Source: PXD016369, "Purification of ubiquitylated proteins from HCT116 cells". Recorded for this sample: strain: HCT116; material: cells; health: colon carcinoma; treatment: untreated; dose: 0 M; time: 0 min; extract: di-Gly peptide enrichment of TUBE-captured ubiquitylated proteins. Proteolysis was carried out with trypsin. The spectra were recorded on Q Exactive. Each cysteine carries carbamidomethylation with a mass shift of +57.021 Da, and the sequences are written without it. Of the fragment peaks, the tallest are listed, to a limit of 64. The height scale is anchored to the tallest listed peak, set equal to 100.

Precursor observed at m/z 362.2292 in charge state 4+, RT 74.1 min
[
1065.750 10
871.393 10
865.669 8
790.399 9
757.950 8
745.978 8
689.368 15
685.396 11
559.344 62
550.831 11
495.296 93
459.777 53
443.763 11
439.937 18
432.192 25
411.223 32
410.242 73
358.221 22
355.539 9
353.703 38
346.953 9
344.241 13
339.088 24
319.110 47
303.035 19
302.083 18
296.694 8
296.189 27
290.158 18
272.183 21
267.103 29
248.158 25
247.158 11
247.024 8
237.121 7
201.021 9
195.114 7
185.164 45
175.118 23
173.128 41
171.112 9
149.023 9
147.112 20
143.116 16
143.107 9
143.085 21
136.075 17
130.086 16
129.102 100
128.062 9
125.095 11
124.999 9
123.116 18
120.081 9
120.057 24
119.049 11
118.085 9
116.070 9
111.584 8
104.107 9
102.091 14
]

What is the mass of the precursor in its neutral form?
1444.888 Da, calculated as (m/z − 1.00728) × 4.

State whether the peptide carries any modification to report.
No, there is none to report.

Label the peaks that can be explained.
120.08 → F immonium
175.12 → y1
296.19 → y4(2+)
353.70 → y5(2+)
410.24 → y6(2+)
439.94 → y11(3+)
459.78 → y7(2+)
495.30 → y8(2+)
550.83 → y9-NH3(2+)
559.34 → y9(2+)
689.37 → y5-NH3

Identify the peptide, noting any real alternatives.
KTVKAVIDRFLR [0.99]